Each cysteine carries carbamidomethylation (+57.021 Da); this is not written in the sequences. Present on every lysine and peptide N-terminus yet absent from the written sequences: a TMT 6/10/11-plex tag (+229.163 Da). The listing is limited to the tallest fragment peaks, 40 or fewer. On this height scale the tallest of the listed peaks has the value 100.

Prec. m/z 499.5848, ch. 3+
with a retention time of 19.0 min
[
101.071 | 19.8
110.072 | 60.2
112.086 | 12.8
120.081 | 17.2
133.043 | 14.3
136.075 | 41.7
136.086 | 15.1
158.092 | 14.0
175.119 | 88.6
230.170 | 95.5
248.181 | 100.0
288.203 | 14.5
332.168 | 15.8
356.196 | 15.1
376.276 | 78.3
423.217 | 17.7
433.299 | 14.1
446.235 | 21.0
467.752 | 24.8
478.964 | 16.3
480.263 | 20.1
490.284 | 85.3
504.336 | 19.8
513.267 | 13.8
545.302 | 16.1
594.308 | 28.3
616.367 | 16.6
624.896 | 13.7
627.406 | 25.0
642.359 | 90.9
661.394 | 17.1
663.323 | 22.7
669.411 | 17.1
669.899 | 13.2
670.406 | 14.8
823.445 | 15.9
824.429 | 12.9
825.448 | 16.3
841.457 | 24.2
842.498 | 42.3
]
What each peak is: 175.119 y1 | 446.235 y4 | 545.302 y5 | 642.359 y6 | 480.263 b2 | 594.308 b3 | 158.092 y1-NH3 | 112.086 Imm-R-NH3 | 133.043 Imm-C(cam) | 136.075 Imm-Y | 230.170 intact tag
Best hit: SYNCTPVSSPR (near certain)
Elemental formula: C60[13C]4H102N17[15N]O21S | Calculated mass: 1495.7292 Da | Error: +2.2 ppm | Intensity explained: 36% | Cleavages seen: 6 of 10 | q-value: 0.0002 | Species: Rattus norvegicus | Observed mass: 1495.733 Da | Stretches of unproven order: S1-Y2, C4-T5, S8-P10

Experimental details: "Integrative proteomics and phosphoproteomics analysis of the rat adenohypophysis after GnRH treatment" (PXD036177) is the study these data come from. organism=Rattus norvegicus. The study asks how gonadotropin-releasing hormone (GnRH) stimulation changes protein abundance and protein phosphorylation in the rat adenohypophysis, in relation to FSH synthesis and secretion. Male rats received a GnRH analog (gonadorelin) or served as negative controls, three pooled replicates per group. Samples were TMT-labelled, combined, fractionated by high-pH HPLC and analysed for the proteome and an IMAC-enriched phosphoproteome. Sample details: material: adenohypophysis; multiplexed conditions: negative control and GnRH (gonadorelin) treated. Proteins were subjected to digestion with trypsin. The mass spectrometer used was Q Exactive HF, with HCD as the fragmentation method.